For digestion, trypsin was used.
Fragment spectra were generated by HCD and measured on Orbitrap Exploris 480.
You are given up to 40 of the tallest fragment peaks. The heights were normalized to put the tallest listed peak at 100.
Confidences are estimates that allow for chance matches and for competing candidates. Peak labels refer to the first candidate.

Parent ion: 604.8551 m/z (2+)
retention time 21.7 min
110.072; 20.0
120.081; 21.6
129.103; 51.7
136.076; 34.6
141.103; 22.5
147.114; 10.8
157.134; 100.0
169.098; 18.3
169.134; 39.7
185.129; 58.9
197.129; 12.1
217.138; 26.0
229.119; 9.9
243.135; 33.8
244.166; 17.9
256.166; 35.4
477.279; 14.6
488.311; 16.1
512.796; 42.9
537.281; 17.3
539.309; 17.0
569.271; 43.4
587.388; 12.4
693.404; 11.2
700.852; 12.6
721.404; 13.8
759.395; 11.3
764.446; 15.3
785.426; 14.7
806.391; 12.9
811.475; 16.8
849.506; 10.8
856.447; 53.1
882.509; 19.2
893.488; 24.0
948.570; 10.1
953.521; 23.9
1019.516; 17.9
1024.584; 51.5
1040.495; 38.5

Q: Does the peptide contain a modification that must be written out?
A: None.

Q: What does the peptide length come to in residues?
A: Number of residues: 12.

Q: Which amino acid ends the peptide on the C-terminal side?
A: That is leucine or isoleucine (L/I).

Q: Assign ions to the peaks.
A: immonium H = 110.072; a2 = 157.134; b2 = 185.129; int. VE = 229.119; y2-18 = 243.135; b3 = 256.166; y9^2 = 477.279; y4 = 488.311; y10^2 = 512.796; b11^2 = 539.309; y5 = 587.388; a8 = 693.404; b8 = 721.404; y7 = 811.475; b9 = 849.506; y8 = 882.509; b10 = 948.570; y10 = 1024.584

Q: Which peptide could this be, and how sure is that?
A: AIAAASHVKVEL [0.99]

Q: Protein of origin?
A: Formate-dependent phosphoribosylglycinamide formyltransferase (purT, A0A4P6HHF1, Solidesulfovibrio carbinolicus), residues 382 to 393.

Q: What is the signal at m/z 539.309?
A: The m/z 539.309 peak is b11^2, meaning the first 11 residues (AIAAASHVKVE), charge 2+.

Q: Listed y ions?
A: y4, y5, y7, y8, y9 and y10.